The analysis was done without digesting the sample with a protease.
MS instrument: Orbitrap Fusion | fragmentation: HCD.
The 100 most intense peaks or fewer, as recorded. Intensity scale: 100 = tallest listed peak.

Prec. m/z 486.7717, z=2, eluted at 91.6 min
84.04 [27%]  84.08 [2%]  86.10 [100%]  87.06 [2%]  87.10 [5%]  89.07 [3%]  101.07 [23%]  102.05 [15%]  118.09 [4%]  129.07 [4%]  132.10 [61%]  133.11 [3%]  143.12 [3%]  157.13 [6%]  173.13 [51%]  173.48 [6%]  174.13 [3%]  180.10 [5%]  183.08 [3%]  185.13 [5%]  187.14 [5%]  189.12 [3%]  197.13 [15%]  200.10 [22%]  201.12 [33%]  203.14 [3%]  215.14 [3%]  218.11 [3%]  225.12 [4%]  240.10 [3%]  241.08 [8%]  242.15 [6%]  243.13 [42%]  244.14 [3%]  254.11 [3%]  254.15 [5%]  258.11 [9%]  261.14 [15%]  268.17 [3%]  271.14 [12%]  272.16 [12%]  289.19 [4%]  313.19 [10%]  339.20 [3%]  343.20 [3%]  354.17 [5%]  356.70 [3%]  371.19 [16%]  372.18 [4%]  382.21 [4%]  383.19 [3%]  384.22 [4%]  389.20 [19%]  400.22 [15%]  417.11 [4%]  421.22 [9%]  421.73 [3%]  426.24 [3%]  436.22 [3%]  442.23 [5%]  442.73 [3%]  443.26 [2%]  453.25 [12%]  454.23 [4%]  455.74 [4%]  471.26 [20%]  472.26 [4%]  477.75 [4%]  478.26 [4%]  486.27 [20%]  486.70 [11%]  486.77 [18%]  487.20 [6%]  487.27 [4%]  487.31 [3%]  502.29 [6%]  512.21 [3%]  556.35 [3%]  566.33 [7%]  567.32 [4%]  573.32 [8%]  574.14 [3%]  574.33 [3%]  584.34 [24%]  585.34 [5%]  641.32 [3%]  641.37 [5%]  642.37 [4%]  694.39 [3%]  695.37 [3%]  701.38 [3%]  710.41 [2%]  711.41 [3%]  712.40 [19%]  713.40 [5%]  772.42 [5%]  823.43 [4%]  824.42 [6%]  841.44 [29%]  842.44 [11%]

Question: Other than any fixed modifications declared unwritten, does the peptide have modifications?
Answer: Negative.

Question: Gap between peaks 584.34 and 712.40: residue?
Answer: A gap of 128.06 fits glutamine (Q), residue mass 128.06.

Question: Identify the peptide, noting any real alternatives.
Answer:
1. SLAQALQEL | high

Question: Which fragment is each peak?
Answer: immonium E-18 at 84.04 | immonium L/I at 86.10 | immonium L/I 13C at 87.10 | immonium Q at 101.07 | immonium E at 102.05 | y1 at 132.10 | y1 13C at 133.11 | int. LA-28 at 157.13 | a2 at 173.13 | a2 13C at 174.13 | int. LA at 185.13 | int. AQ at 200.10 | b2 at 201.12 | int. QE-18 at 240.10 | int. LQ at 242.15 | y2-18 at 243.13 | y2-18 13C at 244.14 | b3-18 at 254.15 | int. QE at 258.11 | y2 at 261.14 | int. AQA at 271.14 | b3 at 272.16 | int. LAQ at 313.19 | y3-18 at 371.19 | y3-17 at 372.18 | b4-18 at 382.21 | b4-17 at 383.19 | int. LAQA at 384.22 | y3 at 389.20 | b4 at 400.22 | int. ALQE at 442.23 | a5 at 443.26 | b5-18 at 453.25 | b5-17 at 454.23 | b5 at 471.26 | b5 13C at 472.26 | precursor-17^2 at 478.26 | y4 at 502.29 | a6 at 556.35 | b6-18 at 566.33 | b6-17 at 567.32 | y5 at 573.32 | y5 13C at 574.33 | b6 at 584.34 | b6 13C at 585.34 | b7-18 at 694.39 | b7-17 at 695.37 | y6 at 701.38 | b7 at 712.40 | b7 13C at 713.40 | y7 at 772.42 | b8-18 at 823.43 | b8-17 at 824.42 | b8 at 841.44 | b8 13C at 842.44

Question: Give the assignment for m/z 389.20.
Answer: That's y3 at m/z 389.20, in other words the last 3 residues (QEL), charge 1+.